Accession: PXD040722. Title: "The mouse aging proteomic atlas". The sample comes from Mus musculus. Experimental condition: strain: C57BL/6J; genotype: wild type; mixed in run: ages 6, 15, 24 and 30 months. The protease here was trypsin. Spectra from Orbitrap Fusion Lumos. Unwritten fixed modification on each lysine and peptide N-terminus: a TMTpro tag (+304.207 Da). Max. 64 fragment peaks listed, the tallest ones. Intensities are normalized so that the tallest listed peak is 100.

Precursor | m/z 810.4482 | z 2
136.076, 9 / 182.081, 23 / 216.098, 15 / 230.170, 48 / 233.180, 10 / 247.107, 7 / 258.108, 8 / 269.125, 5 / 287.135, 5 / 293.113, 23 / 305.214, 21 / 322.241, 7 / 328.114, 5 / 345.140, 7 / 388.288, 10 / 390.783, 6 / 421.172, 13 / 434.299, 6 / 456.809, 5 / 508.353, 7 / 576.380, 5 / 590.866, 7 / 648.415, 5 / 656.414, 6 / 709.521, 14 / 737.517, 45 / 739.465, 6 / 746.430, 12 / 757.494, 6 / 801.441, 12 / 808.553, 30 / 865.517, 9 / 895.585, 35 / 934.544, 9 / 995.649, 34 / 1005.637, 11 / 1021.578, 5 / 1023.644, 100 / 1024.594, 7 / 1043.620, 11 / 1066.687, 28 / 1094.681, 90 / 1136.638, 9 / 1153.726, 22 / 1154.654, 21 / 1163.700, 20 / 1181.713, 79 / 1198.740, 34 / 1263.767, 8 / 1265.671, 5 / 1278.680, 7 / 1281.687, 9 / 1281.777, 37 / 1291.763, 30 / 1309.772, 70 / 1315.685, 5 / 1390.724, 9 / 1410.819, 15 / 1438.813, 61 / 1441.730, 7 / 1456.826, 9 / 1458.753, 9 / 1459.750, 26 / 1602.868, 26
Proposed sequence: KASQASQEY
Certainty: high
PTMs: only the fixed ones
Molecular formula: C58[13C]14H116N14[15N]4O23
Theoretical neutral mass: 1618.8812 Da
Error: +0.4 ppm
Backbone bonds with an ion: 8 of 8
Protein's organism: Mus musculus
Measured neutral mass: 1618.882 Da
Stretches of unproven order: none
Peak labels:
b4	1023.644
b5	1094.681
b6	1181.713
b7	1309.772
b8	1438.813
b1	737.517
a7	1281.777
b3	895.585
a4	995.649
b2	808.553
b7-H2O	1291.763
a5	1066.687
y1	182.081
y2-H2O	293.113
tag ion	305.214
b6-H2O	1163.700
a8	1410.819
SQ internal	216.098
a1	709.521
y3-H2O	421.172
parent-H2O 2+	801.441
b4-H2O	1005.637
imm Y	136.076
QE internal	258.108
SQE internal	345.140
ASQ-H2O internal	269.125
ASQ internal	287.135